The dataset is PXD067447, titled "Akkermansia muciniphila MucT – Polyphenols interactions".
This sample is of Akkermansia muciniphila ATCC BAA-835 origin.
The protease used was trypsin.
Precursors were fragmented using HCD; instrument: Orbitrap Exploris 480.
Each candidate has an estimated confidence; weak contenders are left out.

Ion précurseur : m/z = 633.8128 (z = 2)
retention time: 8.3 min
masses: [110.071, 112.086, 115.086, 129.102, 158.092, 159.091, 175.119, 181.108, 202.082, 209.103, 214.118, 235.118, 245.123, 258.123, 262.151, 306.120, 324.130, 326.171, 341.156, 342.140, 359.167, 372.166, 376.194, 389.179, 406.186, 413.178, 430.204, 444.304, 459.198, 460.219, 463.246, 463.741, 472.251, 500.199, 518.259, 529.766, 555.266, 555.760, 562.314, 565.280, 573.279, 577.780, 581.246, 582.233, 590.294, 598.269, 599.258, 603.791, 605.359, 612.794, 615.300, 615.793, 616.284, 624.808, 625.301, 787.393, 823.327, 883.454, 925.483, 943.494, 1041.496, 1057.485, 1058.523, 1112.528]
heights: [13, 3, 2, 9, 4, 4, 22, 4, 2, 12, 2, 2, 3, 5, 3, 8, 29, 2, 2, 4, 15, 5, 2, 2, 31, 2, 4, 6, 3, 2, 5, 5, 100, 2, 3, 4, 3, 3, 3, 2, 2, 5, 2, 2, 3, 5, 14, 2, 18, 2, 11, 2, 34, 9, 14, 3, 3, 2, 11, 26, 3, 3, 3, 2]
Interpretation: HADPGTEDRLR (near certain, 99%)
Formula: C51H83N19O19
Calculated mass: 1265.6113 Da
Error: -0.2 ppm
Cleavages seen: 5 of 10
Species: Akkermansia muciniphila
Precursor neutral mass: 1265.611 Da
Residues the ladder does not order: P4-D8, R9-L10
Assignments: 110.07 -> immonium H, 112.09 -> immonium R-NH3, 158.09 -> y1-NH3, 175.12 -> y1, 181.11 -> a2, 209.10 -> b2, 306.12 -> b3-H2O, 324.13 -> b3, 444.30 -> y3, 463.25 -> y8-H2O++, 463.74 -> y8-NH3++, 472.25 -> y8++, 500.20 -> internal PGTED, 529.77 -> y9++, 565.28 -> y10++, 624.81 -> precursor-H2O++, 625.30 -> precursor-NH3++, 823.33 -> b8, 925.48 -> y8-H2O, 943.49 -> y8, 1041.50 -> y9-NH3, 1058.52 -> y9, 1112.53 -> y10-NH3